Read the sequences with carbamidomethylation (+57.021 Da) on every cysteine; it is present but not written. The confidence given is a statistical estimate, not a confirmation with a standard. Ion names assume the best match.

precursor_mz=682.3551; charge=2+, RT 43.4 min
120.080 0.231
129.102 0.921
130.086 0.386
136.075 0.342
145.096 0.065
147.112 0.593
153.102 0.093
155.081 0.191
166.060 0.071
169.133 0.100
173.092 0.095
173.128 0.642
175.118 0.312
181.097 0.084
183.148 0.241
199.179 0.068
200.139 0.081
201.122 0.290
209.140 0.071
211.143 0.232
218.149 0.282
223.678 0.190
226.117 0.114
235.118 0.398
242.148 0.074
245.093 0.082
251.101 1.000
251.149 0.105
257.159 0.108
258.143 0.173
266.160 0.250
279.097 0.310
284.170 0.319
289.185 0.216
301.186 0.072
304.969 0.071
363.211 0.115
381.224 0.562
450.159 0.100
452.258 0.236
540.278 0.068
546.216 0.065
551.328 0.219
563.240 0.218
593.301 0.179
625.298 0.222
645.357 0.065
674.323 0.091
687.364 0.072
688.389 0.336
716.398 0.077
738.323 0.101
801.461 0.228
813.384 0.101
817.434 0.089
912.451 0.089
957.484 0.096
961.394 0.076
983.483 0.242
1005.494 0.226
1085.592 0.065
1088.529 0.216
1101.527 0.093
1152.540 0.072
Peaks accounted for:
129.102 → y1-H2O
130.086 → y1-NH3
136.075 → Y immonium
147.112 → y1
235.118 → int PH
251.101 → a2
251.149 → int LH
266.160 → y2-H2O
279.097 → b2
284.170 → y2
363.211 → y3-H2O
381.224 → y3
450.159 → b4
452.258 → y4
546.216 → b5-NH3
551.328 → y5
563.240 → b5
688.389 → y6
801.461 → y7
813.384 → b7
912.451 → b8
983.483 → b9
Shortlist:
- DYGNLLHVAPHK - almost certain, 99%
Modified residues: none; Elemental formula: C62H94N18O17; Calculated monoisotopic mass: 1362.7044 Da; Explained intensity: 54%; Backbone bonds with an ion: 9 of 11; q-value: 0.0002; Protein: Holliday junction recognition protein (Hjurp, Q6PG16); Location: 324-335; Protein's organism: Mus musculus; Stretches of unproven order: D1-Y2, G3-N4
Looks chimeric with: LPM(ox)GMTAENLAAK (2+), giving b2 211.143, y2 218.149, y3 289.185, y6 645.357, y8 817.434, y10 1005.494

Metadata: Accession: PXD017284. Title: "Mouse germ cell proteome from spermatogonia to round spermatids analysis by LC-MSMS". The sample was sourced from Mus musculus. The sample: material: male germ cells; fraction: fraction 3. Peptides were generated by digestion with trypsin. Mass spectrometer Q Exactive HF, fragmentation HCD.